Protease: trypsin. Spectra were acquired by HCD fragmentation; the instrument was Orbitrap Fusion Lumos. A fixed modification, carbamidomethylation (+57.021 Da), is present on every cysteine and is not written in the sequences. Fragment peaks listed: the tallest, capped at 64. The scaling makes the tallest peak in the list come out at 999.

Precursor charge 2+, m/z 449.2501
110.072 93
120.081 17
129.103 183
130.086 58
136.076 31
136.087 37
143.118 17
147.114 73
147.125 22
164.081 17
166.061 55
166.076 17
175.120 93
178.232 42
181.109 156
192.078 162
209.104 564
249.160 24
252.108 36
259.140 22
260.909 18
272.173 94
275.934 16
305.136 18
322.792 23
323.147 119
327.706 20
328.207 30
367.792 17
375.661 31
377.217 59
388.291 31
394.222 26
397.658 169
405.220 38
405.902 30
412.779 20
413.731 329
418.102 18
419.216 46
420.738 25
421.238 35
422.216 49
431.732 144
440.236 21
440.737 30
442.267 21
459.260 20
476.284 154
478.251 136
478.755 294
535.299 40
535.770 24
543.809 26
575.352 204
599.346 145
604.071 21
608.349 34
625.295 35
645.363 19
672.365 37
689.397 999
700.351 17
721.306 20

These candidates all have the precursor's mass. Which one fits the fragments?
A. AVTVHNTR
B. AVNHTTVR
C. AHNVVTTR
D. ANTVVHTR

C
Matched b and y ions per candidate: 2 for A, 4 for B, 9 for C and 2 for D.

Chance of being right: 99%
Peak assignments: {"110.072": "immonium H", "175.120": "y1+", "181.109": "a2+", "209.104": "b2+", "252.108": "internal HN", "259.140": "y2-NH3+", "305.136": "b3-H2O+", "323.147": "b3+", "377.217": "y3+", "394.222": "a4+", "405.220": "y7-NH3++", "413.731": "y7++", "422.216": "b4+", "440.737": "prec-NH3++", "459.260": "y4-NH3+", "476.284": "y4+", "575.352": "y5+", "672.365": "y6-NH3+", "689.397": "y6+"}